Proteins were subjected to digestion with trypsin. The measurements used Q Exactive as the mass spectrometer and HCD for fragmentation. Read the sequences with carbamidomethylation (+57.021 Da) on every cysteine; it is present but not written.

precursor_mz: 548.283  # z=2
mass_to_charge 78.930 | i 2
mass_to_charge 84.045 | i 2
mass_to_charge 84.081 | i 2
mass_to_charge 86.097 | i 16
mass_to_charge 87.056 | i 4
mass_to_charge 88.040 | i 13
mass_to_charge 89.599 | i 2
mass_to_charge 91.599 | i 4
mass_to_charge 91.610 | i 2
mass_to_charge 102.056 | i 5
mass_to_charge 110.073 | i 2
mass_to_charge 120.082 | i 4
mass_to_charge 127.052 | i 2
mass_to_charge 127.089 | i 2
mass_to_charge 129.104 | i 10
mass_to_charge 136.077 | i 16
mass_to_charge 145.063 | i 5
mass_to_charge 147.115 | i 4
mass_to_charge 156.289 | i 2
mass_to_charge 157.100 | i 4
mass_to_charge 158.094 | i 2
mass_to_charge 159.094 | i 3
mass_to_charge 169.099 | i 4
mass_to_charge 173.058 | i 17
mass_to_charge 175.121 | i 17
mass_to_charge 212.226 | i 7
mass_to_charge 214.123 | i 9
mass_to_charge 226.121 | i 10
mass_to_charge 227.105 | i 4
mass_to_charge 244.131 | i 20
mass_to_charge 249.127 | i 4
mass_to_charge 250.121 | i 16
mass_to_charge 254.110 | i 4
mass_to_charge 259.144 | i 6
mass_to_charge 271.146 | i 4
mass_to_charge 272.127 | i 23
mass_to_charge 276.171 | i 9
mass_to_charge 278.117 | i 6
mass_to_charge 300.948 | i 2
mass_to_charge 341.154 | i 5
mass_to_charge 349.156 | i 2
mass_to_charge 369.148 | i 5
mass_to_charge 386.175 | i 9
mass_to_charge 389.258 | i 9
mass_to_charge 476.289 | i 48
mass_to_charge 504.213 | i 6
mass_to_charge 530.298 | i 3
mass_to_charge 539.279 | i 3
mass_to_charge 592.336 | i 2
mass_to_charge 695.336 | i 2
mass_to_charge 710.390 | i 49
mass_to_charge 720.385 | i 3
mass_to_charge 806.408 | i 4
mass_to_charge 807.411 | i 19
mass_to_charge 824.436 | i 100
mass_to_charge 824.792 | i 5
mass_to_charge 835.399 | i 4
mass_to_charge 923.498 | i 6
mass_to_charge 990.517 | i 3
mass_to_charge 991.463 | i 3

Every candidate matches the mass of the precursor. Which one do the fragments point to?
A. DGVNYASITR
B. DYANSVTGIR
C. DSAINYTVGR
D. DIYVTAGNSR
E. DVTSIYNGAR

A, that is, DGVNYASITR. Tally of matched b and y ions: 9 for A, 1 for B, 1 for C, 1 for D and 1 for E.

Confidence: 0.99
Matched peaks:
imm L/I 86.10
imm N 87.06
a1+ 88.04
int(GV-CO) 129.10
imm Y 136.08
a2+ 145.06
int(GV) 157.10
y1-NH3+ 158.09
b2+ 173.06
y1+ 175.12
int(VN) 214.12
a3+ 244.13
int(NY-CO) 250.12
y2-NH3+ 259.14
int(GVN) 271.15
b3+ 272.13
y2+ 276.17
int(NY) 278.12
int(NYA) 349.16
b4-NH3+ 369.15
b4+ 386.18
y3+ 389.26
y4+ 476.29
y5-NH3+ 530.30
precursor-H2O++ 539.28
y6+ 710.39
y7-NH3+ 807.41
y7+ 824.44
y8+ 923.50